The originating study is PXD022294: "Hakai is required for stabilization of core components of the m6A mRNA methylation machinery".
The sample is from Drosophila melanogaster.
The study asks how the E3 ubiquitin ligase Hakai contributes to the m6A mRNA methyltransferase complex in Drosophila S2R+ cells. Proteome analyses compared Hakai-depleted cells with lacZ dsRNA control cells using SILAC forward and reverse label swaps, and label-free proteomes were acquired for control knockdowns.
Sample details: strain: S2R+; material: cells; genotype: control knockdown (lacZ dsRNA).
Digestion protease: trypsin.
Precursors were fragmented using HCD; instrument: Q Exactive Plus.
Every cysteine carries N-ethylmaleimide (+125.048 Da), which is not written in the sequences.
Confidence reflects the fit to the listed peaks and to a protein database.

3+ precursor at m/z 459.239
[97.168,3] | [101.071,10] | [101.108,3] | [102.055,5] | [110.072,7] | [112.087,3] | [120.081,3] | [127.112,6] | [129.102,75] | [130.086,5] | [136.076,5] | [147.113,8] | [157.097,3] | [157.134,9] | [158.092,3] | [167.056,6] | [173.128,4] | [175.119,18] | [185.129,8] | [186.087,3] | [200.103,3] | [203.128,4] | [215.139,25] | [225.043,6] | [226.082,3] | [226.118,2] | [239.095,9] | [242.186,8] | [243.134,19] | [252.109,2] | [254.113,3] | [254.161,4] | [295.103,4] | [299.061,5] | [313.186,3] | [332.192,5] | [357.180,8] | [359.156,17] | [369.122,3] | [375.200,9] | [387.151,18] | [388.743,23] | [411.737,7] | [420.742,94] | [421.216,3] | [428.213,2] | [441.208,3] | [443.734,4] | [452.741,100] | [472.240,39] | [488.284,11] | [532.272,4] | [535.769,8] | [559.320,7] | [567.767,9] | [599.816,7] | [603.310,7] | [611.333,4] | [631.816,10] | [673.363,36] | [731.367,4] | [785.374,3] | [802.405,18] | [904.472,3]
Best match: IKDDPRLPM[+15.9949]M[+15.9949]K
Confidence: 0.90
Alternative assignments: n/a
Matched intensity: 52%
Bond coverage: 4 of 10
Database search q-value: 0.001
Neutral mass: 1374.695 Da
Peak labels: 452.741 (y7²⁺); 420.742 (y7-CH4SO²⁺); 129.102 (y1-H2O); 472.240 (b4); 359.156 (KDD internal); 631.816 (y10²⁺); 567.767 (y9²⁺); 242.186 (b2); 535.769 (y9-CH4SO²⁺); 147.113 (y1); 599.816 (y10-CH4SO²⁺); 130.086 (y1-NH3); 611.333 (PRLPM[+15.9949] internal); 904.472 (y7); 101.108 (Imm-K); 112.087 (Imm-R-NH3)
Likely interfering peptide: IENAIAER [z=2] - 175.119 (y1); 243.134 (b2); 357.180 (b3); 375.200 (y3); 428.213 (b4); 488.284 (y4); 559.320 (y5); 673.363 (y6); 802.405 (y7)